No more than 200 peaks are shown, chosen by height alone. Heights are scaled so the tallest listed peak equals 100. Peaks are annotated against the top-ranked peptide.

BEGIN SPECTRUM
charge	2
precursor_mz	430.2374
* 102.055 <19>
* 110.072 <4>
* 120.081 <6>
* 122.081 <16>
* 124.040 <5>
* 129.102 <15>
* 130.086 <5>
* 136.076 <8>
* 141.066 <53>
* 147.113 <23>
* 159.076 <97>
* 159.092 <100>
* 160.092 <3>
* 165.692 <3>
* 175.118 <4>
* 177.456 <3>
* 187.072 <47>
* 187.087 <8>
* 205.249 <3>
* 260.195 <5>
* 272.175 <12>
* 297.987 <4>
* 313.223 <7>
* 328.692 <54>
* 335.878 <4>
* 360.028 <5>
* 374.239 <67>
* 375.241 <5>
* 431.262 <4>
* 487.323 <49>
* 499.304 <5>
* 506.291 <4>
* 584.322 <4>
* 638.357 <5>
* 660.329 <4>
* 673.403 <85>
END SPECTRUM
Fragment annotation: y1 +K (147.113), y2 +L (260.195), y4 +GG (374.239), y5 +L (487.323), y6 +W (673.403), b2 +GE (187.072), y1-H2O (129.102), y1-NH3 (130.086), y6-NH3^2+ (328.692), a2 (159.076), imm. E (102.055), imm. W (159.092), y4 iso1 (375.241)
Candidates, best first:
* GEWLGGLK | 0.95
Monoisotopic mass: 858.4600 Da; Mass error: +0.3 ppm; Bond coverage: 5 of 7; Organism: Mus musculus; Residues whose order the peaks leave open: G1-E2

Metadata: The sample was obtained from Mus musculus. Sample details: material: brain. Protease for the digest: trypsin. Acquisition instrument: Q Exactive.